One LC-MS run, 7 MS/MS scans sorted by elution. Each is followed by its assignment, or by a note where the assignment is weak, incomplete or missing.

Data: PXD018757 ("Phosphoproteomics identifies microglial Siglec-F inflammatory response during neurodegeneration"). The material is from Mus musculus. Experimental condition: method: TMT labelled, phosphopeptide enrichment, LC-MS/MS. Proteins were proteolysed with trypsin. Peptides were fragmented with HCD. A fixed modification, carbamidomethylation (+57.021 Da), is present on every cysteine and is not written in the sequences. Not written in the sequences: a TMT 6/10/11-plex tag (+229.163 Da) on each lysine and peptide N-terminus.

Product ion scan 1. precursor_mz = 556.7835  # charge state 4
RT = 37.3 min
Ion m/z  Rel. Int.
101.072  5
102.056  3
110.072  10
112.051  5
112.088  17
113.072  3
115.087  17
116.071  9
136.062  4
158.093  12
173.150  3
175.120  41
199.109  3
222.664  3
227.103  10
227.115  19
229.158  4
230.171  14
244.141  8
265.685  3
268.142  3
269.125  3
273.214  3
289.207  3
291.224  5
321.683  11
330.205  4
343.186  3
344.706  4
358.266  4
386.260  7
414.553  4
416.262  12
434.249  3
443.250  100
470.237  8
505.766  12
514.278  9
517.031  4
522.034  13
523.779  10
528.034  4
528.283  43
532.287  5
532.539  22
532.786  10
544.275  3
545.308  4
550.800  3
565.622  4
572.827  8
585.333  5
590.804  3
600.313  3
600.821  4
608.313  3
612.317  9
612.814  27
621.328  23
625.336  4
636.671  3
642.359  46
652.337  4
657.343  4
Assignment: ARTES(+79.97)RDVDSRPEIQR (confidence 50%) / ART(+79.97)ESRDVDSRPEIQR (confidence 35%)
From protein: CKLF-like MARVEL transmembrane domain-containing protein 4 (Cmtm4, Q8CJ61) | Protein positions: 190-205
Explained peaks for the leading candidate:
m/z 101.072: immonium Q
m/z 102.056: immonium E
m/z 112.088: immonium R-NH3
m/z 158.093: y1-NH3
m/z 175.120: y1
m/z 199.109: internal PE-CO
m/z 227.103: internal PE
m/z 229.158: b2²⁺
m/z 230.171: intact tag
m/z 244.141: internal SR
m/z 273.214: a1
m/z 321.683: y5²⁺
m/z 416.262: y3
m/z 434.249: y7-H2O²⁺
m/z 443.250: y7²⁺
m/z 470.237: internal SRPE
m/z 514.278: b7-H3PO4²⁺
m/z 528.283: y4-NH3
m/z 532.287: p-H3PO4⁴⁺
m/z 545.308: y4
m/z 621.328: b9-H3PO4²⁺
m/z 625.336: y5-NH3
m/z 642.359: y5

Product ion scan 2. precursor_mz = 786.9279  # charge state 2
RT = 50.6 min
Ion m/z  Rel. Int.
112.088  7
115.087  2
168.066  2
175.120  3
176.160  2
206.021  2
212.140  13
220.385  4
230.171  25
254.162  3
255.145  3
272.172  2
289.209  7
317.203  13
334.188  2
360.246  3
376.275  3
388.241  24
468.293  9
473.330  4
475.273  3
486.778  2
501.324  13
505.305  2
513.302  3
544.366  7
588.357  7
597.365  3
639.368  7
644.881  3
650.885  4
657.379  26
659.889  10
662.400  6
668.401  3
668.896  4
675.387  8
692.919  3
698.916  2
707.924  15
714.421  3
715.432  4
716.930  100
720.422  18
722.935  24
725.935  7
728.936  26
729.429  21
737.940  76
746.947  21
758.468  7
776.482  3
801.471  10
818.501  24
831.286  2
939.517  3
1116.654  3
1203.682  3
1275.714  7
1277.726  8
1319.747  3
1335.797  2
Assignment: SAISS(+79.97)PPRPVPR (confidence 99%)
Elemental formula: C63[13C]4H115N19[15N]O21P | Backbone bonds with an ion: 8 of 11 | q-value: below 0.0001 | From protein: Dendrin (Ddn, Q80TS7) | Protein positions: 350-361
Explained peaks:
m/z 112.088: immonium R-NH3
m/z 175.120: y1
m/z 230.171: intact tag
m/z 254.162: y2-H2O
m/z 255.145: y2-NH3
m/z 272.172: y2
m/z 289.209: a1
m/z 317.203: b1
m/z 360.246: a2
m/z 388.241: b2
m/z 468.293: y4
m/z 473.330: a3
m/z 501.324: b3
m/z 588.357: b4
m/z 650.885: b11-H3PO4²⁺
m/z 657.379: b5-H3PO4
m/z 737.940: p-H3PO4²⁺
m/z 801.471: y7-NH3
m/z 818.501: y7

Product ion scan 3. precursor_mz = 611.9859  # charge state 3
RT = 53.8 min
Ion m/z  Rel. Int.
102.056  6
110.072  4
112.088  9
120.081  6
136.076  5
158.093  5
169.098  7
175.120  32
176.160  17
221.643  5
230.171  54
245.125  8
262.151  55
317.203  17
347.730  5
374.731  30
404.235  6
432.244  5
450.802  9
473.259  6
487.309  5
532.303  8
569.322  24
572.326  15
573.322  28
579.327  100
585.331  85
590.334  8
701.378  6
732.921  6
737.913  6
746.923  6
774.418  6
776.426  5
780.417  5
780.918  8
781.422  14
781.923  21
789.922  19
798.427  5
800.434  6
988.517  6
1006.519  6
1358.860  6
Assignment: SSS(+79.97)VTSIDKESR (confidence 50%) / SSSVT(+79.97)SIDKESR (confidence 35%) / SSSVTS(+79.97)IDKESR (confidence 5%)
From protein: Syntaxin-binding protein 5 (Stxbp5, Q8K400) | Protein positions: 781-792
Explained peaks for the leading candidate:
m/z 102.056: immonium E
m/z 112.088: immonium R-NH3
m/z 158.093: y1-NH3
m/z 175.120: y1
m/z 230.171: intact tag
m/z 245.125: y2-NH3
m/z 262.151: y2
m/z 317.203: b1
m/z 374.731: y4²⁺
m/z 404.235: b2
m/z 432.244: y5²⁺
m/z 473.259: b3-H3PO4
m/z 487.309: internal KE
m/z 532.303: y7²⁺
m/z 572.326: b4-H3PO4
m/z 579.327: p-H3PO4³⁺
m/z 737.913: b10-H3PO4²⁺
m/z 988.517: b8-H3PO4

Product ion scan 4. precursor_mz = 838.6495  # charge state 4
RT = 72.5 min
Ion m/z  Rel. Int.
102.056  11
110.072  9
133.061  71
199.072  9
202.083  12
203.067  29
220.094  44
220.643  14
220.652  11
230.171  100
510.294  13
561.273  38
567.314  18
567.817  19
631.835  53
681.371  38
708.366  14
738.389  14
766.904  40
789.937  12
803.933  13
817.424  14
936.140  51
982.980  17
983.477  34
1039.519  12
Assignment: ESDTKNEVNGTSEDIKS(+79.97)EGDTQSN (confidence 55%) / ESDTKNEVNGTSEDIKSEGDT(+79.97)QSN (confidence 35%)
From protein: Luc7-like protein 3 (Luc7l3, Q5SUF2) | Protein positions: 409-432
Explained peaks for the leading candidate:
m/z 102.056: immonium E
m/z 133.061: y1
m/z 202.083: y2-H2O
m/z 203.067: y2-NH3
m/z 220.094: y2
m/z 230.171: intact tag
m/z 510.294: b5²⁺
m/z 561.273: b3
m/z 567.314: b6²⁺
m/z 567.817: b6²⁺+i
m/z 631.835: b7²⁺
m/z 681.371: b8²⁺
m/z 738.389: b9²⁺
m/z 766.904: b10²⁺
m/z 817.424: b11²⁺
m/z 982.980: b14²⁺
m/z 983.477: b14²⁺+i
m/z 1039.519: b15²⁺

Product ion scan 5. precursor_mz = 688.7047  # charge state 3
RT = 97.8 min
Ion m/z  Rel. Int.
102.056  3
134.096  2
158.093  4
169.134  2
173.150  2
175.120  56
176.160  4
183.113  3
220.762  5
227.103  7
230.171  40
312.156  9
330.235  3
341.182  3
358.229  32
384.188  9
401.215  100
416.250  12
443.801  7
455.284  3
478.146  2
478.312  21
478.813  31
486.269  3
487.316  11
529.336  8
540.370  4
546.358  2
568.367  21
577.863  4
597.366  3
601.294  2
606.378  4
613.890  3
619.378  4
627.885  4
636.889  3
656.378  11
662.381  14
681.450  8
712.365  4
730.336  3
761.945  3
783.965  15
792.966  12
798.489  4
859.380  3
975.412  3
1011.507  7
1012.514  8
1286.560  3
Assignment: WLKS(+79.97)PTTPVDPER (confidence 85%) / WLKSPTT(+79.97)PVDPER (confidence 10%)
Elemental formula: C85[13C]8H149N20[15N]2O28P | Backbone bonds with an ion: 7 of 12 | From protein: Calmodulin-regulated spectrin-associated protein 2 (Camsap2, Q8C1B1) | Protein positions: 833-845
Explained peaks for the leading candidate:
m/z 102.056: immonium E
m/z 158.093: y1-NH3
m/z 175.120: y1
m/z 227.103: internal PE
m/z 230.171: intact tag
m/z 312.156: internal PVD
m/z 384.188: y3-NH3
m/z 401.215: y3
m/z 416.250: b1
m/z 443.801: b3²⁺
m/z 478.312: b4-H3PO4²⁺
m/z 529.336: b2
m/z 627.885: b7-H3PO4²⁺
m/z 712.365: y6
m/z 1011.507: y9
m/z 1012.514: y9+i

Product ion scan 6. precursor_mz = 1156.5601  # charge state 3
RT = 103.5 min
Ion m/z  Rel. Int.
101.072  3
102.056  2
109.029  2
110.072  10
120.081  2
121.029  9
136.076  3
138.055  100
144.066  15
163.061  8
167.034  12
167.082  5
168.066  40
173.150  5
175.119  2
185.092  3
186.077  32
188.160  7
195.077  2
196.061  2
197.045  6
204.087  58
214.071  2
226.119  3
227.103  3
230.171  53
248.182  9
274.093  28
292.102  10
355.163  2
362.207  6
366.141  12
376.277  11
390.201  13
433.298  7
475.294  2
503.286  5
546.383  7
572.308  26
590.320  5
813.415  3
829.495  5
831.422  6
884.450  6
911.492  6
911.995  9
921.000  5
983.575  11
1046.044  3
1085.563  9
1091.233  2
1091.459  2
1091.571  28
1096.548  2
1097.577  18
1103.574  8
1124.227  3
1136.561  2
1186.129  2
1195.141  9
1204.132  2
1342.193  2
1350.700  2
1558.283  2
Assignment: CLSPGSAPS(+79.97)LGPDGGGGGSGLRAS(+79.97)PGPGELGK (confidence 40%) / CLS(+79.97)PGSAPSLGPDGGGGGSGLRAS(+79.97)PGPGELGK (confidence 15%) / CLSPGSAPS(+79.97)LGPDGGGGGS(+79.97)GLRASPGPGELGK (confidence 15%) / CLSPGS(+79.97)APSLGPDGGGGGSGLRAS(+79.97)PGPGELGK (confidence 10%)
Explained peaks for the leading candidate:
m/z 102.056: immonium E
m/z 230.171: intact tag
m/z 362.207: a1
m/z 376.277: y1
m/z 390.201: b1
m/z 433.298: y2
m/z 475.294: a2
m/z 503.286: b2
m/z 546.383: y3
m/z 572.308: b3-H2O
m/z 590.320: b3
m/z 813.415: b6-H2O
m/z 829.495: y6
m/z 831.422: b6
m/z 884.450: b7-H2O
m/z 911.492: y19-H3PO4²⁺
m/z 911.995: y19-H3PO4²⁺+i
m/z 983.575: y8
m/z 1046.044: y22-H3PO4²⁺

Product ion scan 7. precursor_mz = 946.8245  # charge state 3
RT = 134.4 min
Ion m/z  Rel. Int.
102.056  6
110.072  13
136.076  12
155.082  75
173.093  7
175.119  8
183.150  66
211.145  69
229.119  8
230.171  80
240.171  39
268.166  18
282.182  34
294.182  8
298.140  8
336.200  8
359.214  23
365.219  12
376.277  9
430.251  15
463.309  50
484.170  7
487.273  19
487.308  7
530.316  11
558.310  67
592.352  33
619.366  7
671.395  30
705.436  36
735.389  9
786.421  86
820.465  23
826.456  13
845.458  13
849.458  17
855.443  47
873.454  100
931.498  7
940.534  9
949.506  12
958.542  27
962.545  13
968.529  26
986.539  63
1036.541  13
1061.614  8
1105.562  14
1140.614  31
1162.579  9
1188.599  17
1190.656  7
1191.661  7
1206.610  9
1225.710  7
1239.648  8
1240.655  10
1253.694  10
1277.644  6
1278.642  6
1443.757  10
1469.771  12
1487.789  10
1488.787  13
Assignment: EAGALDSLPGIPLATS(+79.97)SEDLEKS (confidence 75%) / EAGALDSLPGIPLAT(+79.97)SSEDLEKS (confidence 20%) / EAGALDSLPGIPLATSS(+79.97)EDLEKS (confidence 5%)
From protein: Galanin peptides (Gal, P47212) | Protein positions: 102-124
Explained peaks for the leading candidate:
m/z 102.056: immonium E
m/z 155.082: internal PG
m/z 173.093: internal AT
m/z 183.150: internal LP-CO
m/z 211.145: internal LP
m/z 229.119: internal LD
m/z 230.171: intact tag
m/z 268.166: internal LPG
m/z 282.182: internal PLA
m/z 359.214: b1
m/z 365.219: internal PGIP
m/z 430.251: b2
m/z 463.309: y2
m/z 487.273: b3
m/z 487.308: internal EK
m/z 530.316: a4
m/z 558.310: b4
m/z 592.352: y3
m/z 671.395: b5
m/z 705.436: y4
m/z 786.421: b6
m/z 820.465: y5
m/z 845.458: a7
m/z 855.443: b7-H2O
m/z 873.454: b7
m/z 931.498: y6-H2O
m/z 949.506: y6
m/z 958.542: a8
m/z 968.529: b8-H2O
m/z 986.539: b8
m/z 1036.541: y7
m/z 1105.562: y8-H3PO4
m/z 1140.614: b10
m/z 1206.610: y9-H3PO4
m/z 1225.710: a11
m/z 1253.694: b11
m/z 1277.644: y10-H3PO4
m/z 1278.642: y10-H3PO4+i
m/z 1487.789: y12-H3PO4
m/z 1488.787: y12-H3PO4+i